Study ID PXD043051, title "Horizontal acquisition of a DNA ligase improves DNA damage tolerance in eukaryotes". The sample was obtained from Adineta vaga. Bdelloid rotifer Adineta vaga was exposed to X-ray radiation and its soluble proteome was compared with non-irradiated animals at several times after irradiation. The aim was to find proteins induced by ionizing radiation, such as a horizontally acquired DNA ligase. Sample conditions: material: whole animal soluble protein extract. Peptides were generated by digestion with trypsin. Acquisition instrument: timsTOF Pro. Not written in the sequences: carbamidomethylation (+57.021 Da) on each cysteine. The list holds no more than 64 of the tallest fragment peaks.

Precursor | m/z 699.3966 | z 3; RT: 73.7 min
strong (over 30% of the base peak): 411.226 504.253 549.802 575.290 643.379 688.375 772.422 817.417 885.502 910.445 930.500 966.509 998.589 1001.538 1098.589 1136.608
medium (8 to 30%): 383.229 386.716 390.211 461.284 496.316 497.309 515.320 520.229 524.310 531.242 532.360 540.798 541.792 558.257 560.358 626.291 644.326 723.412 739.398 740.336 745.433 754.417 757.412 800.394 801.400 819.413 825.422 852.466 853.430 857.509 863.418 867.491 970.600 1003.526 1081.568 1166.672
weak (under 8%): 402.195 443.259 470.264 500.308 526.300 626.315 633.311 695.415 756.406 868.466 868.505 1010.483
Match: KLSSVQELIPALELANSQR (tentative, 50%) or KISSVQELIPALELANSQR (tentative, 50%)
These differ only by I and L, which have the same mass.
Observed mass: 2095.168 Da
Labelled peaks, assuming the first: 390.21 [y3] | 504.25 [y4] | 575.29 [y5] | 688.38 [y6] | 817.42 [y7] | 930.50 [y8] | 1001.54 [y9] | 1098.59 [y10] | 549.80 [y10²⁺] | 515.32 [b5] | 643.38 [b6] | 772.42 [b7] | 386.72 [b7²⁺] | 885.50 [b8] | 443.26 [b8²⁺] | 998.59 [b9] | 1166.67 [b11] | 800.39 [y7-NH3] | 1081.57 [y10-NH3] | 540.80 [y10-H2O²⁺] | 497.31 [b5-H2O] | 754.42 [b7-H2O] | 867.49 [b8-H2O] | 857.51 [a8] | 970.60 [a9] | 411.23 [int(PALE)] | 470.26 [int(VQEL)] | 524.31 [int(PALEL)] | 801.40 [y7-NH3 isotope]
Likely co-fragmented peptide: FIQFMVLDEEK [z=2] - 520.23 [y4] | 633.31 [y5] | 863.42 [y7] | 1010.48 [y8]